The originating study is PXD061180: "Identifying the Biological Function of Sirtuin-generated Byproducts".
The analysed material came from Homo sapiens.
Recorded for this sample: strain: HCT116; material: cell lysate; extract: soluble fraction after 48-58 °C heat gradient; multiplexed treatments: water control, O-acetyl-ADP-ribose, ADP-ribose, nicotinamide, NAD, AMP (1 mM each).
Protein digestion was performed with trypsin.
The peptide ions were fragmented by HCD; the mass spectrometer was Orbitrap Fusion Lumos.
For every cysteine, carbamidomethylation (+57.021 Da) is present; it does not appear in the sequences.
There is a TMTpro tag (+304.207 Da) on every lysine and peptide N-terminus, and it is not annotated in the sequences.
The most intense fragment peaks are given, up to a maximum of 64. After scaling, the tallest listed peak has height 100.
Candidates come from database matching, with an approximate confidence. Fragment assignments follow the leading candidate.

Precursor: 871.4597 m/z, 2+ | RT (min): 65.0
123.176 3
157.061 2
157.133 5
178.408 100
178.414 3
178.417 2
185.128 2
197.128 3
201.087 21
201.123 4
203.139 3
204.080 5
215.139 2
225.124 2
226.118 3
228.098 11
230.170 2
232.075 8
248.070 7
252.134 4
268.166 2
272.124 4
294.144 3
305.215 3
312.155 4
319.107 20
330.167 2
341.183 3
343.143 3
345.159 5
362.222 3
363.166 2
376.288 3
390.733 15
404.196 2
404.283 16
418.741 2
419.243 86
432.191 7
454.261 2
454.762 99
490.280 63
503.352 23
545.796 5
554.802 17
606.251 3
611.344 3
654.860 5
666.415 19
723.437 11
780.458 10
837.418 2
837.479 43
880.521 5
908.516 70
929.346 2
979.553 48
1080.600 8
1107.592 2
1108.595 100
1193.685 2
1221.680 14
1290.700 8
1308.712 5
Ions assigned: 203.139 is y2 +LA; 404.283 is b1 +V; 503.352 is b2 +V; 666.415 is b3 +Y; 723.437 is b4 +G; 780.458 is b5 +G; 837.479 is b6 +G; 908.516 is b7 +A; 979.553 is b8 +A; 1108.595 is b9 +E; 1221.680 is b10 +I; 1308.712 is b11 +S; 185.128 is y2-18; 1290.700 is b11-18; 376.288 is a1; 880.521 is a7; 1080.600 is a9; 1193.685 is a10; 272.124 is int. AAE; 312.155 is int. EIS-18; 319.107 is int. SCA; 330.167 is int. EIS; 345.159 is int. CAL; 432.191 is int. ISCA; 305.215 is intact tag
Candidate peptides:
  VVYGGGAAEISCALA | 0.99
Chemical formula: C70[13C]7H125N17[15N]2O24S; Theoretical neutral mass: 1740.9041 Da; Explained intensity: 46%; Bonds covered: 12 of 14; Protein: T-complex protein 1 subunit epsilon (CCT5, P48643); Order taken from the database: C12-A13, L14-A15